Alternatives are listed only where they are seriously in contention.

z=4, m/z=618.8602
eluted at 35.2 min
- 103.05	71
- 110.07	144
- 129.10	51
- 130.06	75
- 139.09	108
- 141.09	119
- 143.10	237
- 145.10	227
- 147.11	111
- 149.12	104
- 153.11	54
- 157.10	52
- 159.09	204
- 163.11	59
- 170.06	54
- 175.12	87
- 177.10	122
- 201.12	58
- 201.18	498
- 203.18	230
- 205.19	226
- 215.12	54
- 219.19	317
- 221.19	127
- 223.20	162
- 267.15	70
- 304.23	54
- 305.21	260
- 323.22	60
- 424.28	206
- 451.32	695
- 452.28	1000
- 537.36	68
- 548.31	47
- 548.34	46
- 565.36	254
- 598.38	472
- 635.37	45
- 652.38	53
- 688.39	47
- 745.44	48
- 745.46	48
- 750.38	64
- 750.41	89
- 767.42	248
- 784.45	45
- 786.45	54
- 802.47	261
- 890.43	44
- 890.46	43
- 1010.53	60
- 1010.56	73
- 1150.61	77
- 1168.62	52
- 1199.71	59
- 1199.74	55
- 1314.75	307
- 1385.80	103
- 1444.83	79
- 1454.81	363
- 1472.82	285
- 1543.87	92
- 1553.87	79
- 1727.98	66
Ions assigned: 451.32 y1 +K[iTRAQ8plex], 598.38 y2 +F, 745.46 y3 +F, 802.47 y4 +G, 452.28 b1 +[iTRAQ8plex]-F, 565.36 b2 +I, 767.42 b4 +SD, 1199.74 b5 +K[iTRAQ8plex], 1314.75 b6 +D, 1385.80 b7 +A, 1472.82 b8 +S, 786.45 b9²⁺ +V, 1727.98 b11 +VG, 1454.81 b8-H2O, 1553.87 b9-H2O, 424.28 a1, 537.36 a2, 1444.83 a8, 129.10 VG-CO internal, 157.10 VG internal, 201.12 IS internal, 548.34 DK[iTRAQ8plex] internal, 635.37 SDK[iTRAQ8plex] internal, 305.21 whole tag
Likeliest peptide: [iTRAQ8plex]-FISDK[iTRAQ8plex]DASVVGFFK[iTRAQ8plex], 99%
Monoisotopic mass: 2471.4192 Da
Mass error: -3.0 ppm
Share of listed intensity explained: 54%
Bonds covered: 12 of 13
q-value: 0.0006
From protein: Protein disulfide-isomerase (PDIA3, A0ABI8ACP4)
Protein positions: 148-161

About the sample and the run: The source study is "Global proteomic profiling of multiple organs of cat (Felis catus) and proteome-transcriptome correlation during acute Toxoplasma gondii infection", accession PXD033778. Sample species: Felis catus. The sample: time: 7 days post-infection. Enzyme used for proteolysis: trypsin. MS/MS acquired on TripleTOF 5600.